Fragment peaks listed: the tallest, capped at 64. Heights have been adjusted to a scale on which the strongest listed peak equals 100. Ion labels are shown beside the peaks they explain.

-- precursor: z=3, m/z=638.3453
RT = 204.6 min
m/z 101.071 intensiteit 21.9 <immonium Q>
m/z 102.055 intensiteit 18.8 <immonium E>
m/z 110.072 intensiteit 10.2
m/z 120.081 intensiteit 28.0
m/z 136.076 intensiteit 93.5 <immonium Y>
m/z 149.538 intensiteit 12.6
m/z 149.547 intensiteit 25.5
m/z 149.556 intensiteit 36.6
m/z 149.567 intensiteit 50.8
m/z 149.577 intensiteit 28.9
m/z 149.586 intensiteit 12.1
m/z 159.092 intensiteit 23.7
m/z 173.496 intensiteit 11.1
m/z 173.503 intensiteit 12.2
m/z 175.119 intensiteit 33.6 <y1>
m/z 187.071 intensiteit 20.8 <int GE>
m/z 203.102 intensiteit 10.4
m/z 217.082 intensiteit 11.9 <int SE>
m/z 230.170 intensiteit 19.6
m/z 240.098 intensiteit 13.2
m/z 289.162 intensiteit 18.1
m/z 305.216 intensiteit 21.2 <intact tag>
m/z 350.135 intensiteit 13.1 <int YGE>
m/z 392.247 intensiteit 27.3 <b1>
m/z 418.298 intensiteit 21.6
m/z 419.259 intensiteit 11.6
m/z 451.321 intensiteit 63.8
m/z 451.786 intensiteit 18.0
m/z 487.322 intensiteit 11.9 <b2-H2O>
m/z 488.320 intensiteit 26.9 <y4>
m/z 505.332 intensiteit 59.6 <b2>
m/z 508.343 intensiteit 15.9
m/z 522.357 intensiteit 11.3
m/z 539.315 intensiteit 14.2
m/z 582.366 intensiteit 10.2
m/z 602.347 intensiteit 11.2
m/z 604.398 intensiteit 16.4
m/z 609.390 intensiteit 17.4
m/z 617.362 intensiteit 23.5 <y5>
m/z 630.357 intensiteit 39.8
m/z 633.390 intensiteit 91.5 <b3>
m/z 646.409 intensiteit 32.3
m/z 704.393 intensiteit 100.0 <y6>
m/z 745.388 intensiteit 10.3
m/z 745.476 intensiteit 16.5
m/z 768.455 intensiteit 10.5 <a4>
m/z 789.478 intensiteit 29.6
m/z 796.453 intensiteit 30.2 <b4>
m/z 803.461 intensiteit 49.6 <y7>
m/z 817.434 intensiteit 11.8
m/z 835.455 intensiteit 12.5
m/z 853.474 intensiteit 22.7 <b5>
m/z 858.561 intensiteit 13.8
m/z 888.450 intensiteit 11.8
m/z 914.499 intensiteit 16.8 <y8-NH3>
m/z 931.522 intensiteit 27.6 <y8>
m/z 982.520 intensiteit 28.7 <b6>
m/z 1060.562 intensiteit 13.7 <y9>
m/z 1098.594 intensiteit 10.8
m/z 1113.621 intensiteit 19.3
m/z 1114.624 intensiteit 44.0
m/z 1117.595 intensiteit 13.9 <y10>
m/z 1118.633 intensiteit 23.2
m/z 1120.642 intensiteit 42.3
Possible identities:
1. (tmtpro)-SLQYGEQVSEILSR - probable, 90%
Chemical formula: C77[13C]7H138N20[15N]2O28
Theoretical neutral mass: 1912.0226 Da
Error: -4.5 ppm
Intensity explained: 48%
Bonds covered: 11 of 13
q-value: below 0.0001
Protein's organism: Mus musculus
Precursor neutral mass: 1912.014 Da
Another precursor seems to contribute: (tmtpro)-LIDVLENR (2+), giving 289.162 [y2] | 630.357 [y5] | 646.409 [b3] | 745.388 [y6] | 745.476 [b4] | 858.561 [b5]

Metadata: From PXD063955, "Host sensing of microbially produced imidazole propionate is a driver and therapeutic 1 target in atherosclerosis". In terms of species, the sample is from Mus musculus. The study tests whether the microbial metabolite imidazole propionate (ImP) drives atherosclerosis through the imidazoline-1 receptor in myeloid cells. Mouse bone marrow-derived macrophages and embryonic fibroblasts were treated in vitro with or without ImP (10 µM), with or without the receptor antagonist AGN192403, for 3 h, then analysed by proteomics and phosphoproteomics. The digest was prepared with trypsin. The measurements used Orbitrap Fusion as the mass spectrometer and HCD for fragmentation.